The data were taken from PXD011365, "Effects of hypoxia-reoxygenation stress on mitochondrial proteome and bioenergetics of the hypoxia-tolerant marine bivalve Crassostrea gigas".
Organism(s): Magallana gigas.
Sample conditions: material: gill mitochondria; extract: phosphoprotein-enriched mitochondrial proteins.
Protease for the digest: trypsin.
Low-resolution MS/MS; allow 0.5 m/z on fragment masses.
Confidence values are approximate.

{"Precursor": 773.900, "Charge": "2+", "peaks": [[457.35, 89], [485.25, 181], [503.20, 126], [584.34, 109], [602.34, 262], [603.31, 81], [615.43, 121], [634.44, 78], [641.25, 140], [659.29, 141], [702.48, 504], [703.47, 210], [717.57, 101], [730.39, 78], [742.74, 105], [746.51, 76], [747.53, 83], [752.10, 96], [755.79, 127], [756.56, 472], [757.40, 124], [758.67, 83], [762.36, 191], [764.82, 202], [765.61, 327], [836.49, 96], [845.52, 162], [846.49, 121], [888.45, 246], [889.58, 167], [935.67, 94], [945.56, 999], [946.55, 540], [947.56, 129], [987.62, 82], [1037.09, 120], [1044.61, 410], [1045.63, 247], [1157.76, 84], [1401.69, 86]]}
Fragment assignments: y5 615.43 | y6 702.48 | y7 888.45 | y8 945.56 | y9 1044.61 | y10 1157.76 | b4 503.20 | b5 602.34 | b6 659.29 | b7 845.52 | b4-18 485.25 | b5-18 584.34 | b6-18 641.25 | prec-18^2 764.82 | b5+i 603.31 | y6+i 703.47 | y7+i 889.58 | y8+i 946.55 | y9+i 1045.63
Rank 1: EMEIVGWSQNLLK
Match confidence: 0.99
Alternative assignments: n/a
Modifications: none
Formula: C69H111N17O21S
Calculated mass: 1545.7861 Da
Stretches of unproven order: E1-E3, Q9-K13